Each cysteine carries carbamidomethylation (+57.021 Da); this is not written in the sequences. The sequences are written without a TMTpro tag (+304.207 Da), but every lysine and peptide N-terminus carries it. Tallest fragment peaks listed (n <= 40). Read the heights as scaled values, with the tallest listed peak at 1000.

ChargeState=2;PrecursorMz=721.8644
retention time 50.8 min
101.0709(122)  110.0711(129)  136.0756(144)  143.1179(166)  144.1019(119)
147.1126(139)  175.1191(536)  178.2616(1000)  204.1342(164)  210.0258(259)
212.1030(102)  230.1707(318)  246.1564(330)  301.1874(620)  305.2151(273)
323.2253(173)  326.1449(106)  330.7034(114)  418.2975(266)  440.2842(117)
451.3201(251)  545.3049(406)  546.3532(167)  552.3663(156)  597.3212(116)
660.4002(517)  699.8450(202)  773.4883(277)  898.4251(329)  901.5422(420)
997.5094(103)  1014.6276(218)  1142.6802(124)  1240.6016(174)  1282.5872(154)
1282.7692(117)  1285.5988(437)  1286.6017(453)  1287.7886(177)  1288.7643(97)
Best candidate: YEWDVAEAR
Conf.: confident, 99%
Formula: C59[13C]7H96N14[15N]2O20
Monoisotopic mass: 1441.7162 Da
Precursor error: -1.4 ppm
Matched intensity: 22%
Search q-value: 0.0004
Order taken from the database: Y1-E2, W3-D4, V5-E7
Assigned peaks:
  136.0756 imm. Y
  175.1191 y1
  246.1564 y2
  305.2151 tag ion
  440.2842 a1
  545.3049 y5
  597.3212 b2
  898.4251 b4

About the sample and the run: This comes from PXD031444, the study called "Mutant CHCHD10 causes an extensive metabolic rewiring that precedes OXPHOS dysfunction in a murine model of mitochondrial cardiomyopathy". Species sampled: Mus musculus. Sample details: material: heart. The digesting enzyme was trypsin. Setup: Orbitrap Fusion Lumos, HCD.